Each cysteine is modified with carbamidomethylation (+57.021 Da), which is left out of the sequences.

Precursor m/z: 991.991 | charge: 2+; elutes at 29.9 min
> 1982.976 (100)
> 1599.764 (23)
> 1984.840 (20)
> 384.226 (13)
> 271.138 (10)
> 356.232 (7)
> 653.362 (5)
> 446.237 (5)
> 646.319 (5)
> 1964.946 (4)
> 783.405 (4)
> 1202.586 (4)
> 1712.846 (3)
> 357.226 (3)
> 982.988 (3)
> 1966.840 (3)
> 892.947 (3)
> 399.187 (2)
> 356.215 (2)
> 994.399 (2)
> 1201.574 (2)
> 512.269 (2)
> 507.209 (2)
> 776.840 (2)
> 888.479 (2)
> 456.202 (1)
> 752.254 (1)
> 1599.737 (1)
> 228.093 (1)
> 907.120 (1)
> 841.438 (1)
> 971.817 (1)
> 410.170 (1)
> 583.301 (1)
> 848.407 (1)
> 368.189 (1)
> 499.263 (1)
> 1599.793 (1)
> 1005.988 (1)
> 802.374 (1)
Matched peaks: 271.138 b3; 356.232 a4; 384.226 b4; 399.187 int PTAE; 446.237 y4; 646.319 y6; 653.362 b7; 848.407 y17-17^2; 982.988 precursor-18^2; 1201.574 y12; 1599.764 y16; 1712.846 y17; 1982.976 precursor
Hits:
1) AQALPTAEGPSQSVAEAAER | 0.90
PTMs: none; Elemental formula: C82H135N25O32; Calculated mass: 1981.9705 Da; Cleavages seen: 6 of 19; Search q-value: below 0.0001; Protein's organism: Caulobacter vibrioides; Observed mass: 1981.967 Da

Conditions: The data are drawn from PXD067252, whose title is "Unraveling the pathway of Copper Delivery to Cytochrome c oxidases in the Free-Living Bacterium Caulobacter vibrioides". Organism of origin: Caulobacter vibrioides NA1000. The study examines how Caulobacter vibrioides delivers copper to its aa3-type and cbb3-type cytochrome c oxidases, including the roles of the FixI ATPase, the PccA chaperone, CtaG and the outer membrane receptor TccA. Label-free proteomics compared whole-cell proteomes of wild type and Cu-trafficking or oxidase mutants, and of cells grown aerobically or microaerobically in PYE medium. Conditions of this sample: strain: NA1000; material: whole cells. The protease used was trypsin. Acquisition instrument: timsTOF Pro.